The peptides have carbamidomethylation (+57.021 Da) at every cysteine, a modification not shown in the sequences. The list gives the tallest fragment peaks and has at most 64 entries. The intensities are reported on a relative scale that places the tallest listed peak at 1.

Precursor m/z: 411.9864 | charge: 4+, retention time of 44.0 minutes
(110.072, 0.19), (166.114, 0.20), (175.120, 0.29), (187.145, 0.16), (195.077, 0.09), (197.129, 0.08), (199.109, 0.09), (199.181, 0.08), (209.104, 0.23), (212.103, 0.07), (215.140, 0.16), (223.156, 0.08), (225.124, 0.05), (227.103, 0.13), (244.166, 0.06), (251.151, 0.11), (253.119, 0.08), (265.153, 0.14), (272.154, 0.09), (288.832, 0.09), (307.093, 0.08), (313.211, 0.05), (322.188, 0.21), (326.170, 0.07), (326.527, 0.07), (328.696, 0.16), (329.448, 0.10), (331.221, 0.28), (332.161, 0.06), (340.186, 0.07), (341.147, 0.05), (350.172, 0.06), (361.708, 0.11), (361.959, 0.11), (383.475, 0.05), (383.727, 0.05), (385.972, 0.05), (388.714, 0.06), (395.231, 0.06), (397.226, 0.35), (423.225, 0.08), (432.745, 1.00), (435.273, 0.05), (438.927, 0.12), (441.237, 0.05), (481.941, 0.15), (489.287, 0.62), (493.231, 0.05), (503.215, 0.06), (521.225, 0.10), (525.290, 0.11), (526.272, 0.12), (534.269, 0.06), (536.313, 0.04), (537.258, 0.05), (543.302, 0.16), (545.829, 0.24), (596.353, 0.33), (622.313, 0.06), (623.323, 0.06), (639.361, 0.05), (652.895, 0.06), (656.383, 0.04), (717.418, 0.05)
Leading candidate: NPELTLIAHLPDRR, 99%
PTMs: none; Bond coverage: 12 of 13; Protein's organism: Homo sapiens; Precursor neutral mass: 1643.916 Da; Termini: one end was not made by the enzyme; Residues whose order the peaks leave open: P11-D12
Fragment assignments: {"y1": 175.120, "y2": 331.221, "y2++": 166.114, "y4": 543.302, "y4++": 272.154, "y5": 656.383, "y5++": 328.696, "y6++": 397.226, "y6+++": 265.153, "y7++": 432.745, "y7+++": 288.832, "y8++": 489.287, "y8+++": 326.527, "y9++": 545.829, "y10++": 596.353, "y11++": 652.895, "y12++": 717.418, "y13++++": 383.475, "b2": 212.103, "b3": 341.147, "y2-H2O": 313.211, "y4-H2O": 525.290, "y4-NH3": 526.272, "y5-NH3": 639.361, "y6-NH3++": 388.714, "b2-NH3": 195.077, "internal-LT-CO": 187.145, "internal-LT-H2O": 197.129, "internal-PE-CO": 199.109, "internal-AH": 209.104, "internal-LT": 215.140, "internal-HL-CO": 223.156, "internal-PE": 227.103, "internal-HL": 251.151, "internal-IAH": 322.188, "internal-LPD": 326.170, "internal-PEL": 340.186, "internal-LIAH": 435.273, "internal-PELT": 441.237, "imm H": 110.072, "y13++++ M+1": 383.727}

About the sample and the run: Species of origin: Homo sapiens. The digestion used trypsin. The fragmentation method was HCD, and the measurements were made on Q Exactive.